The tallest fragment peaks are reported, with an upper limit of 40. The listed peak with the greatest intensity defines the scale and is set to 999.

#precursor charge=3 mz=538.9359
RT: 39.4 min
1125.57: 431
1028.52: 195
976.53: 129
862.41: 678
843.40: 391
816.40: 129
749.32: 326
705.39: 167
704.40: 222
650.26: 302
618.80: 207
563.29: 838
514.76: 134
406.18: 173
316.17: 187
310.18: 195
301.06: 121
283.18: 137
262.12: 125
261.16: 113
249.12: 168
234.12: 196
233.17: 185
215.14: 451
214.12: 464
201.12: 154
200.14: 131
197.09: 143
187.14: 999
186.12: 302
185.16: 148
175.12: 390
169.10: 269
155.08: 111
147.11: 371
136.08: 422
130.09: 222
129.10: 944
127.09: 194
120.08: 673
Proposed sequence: VNFEPGKSQNGFYK [very likely]
Formula: C74H107N19O22 | Theoretical neutral mass: 1613.7838 Da | Mass error: +1.3 ppm | Cleavages seen: 6 of 13 | Observed mass: 1613.786 Da | Order not shown by the fragments: V1-N2, F3-E4, G6-K7, S8-F12
Interpreted peaks:
1125.57: 431 <y(10)>
1028.52: 195 <y(9)>
976.53: 129 <unassigned>
862.41: 678 <unassigned>
843.40: 391 <y(7)>
816.40: 129 <unassigned>
749.32: 326 <unassigned>
705.39: 167 <unassigned>
704.40: 222 <unassigned>
650.26: 302 <unassigned>
618.80: 207 <y(11)-H2O++>
563.29: 838 <y(10)++>
514.76: 134 <y(9)++>
406.18: 173 <unassigned>
316.17: 187 <unassigned>
310.18: 195 <y(2)>
301.06: 121 <unassigned>
283.18: 137 <internal PGK>
262.12: 125 <internal NF>
261.16: 113 <unassigned>
249.12: 168 <y(4)-NH3++>
234.12: 196 <internal NF-CO>
233.17: 185 <unassigned>
215.14: 451 <unassigned>
214.12: 464 <b(2)>
201.12: 154 <unassigned>
200.14: 131 <unassigned>
197.09: 143 <b(2)-NH3>
187.14: 999 <unassigned>
186.12: 302 <a(2)>
185.16: 148 <unassigned>
175.12: 390 <unassigned>
169.10: 269 <unassigned>
155.08: 111 <internal PG>
147.11: 371 <y(1)>
136.08: 422 <Imm-Y>
130.09: 222 <y(1)-NH3>
129.10: 944 <y(1)-H2O>
127.09: 194 <internal PG-CO>
120.08: 673 <Imm-F>

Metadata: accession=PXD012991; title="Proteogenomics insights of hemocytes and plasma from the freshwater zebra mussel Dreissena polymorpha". The biological material was derived from Dreissena polymorpha. The digest was prepared with trypsin. The mass spectrometer was Q Exactive.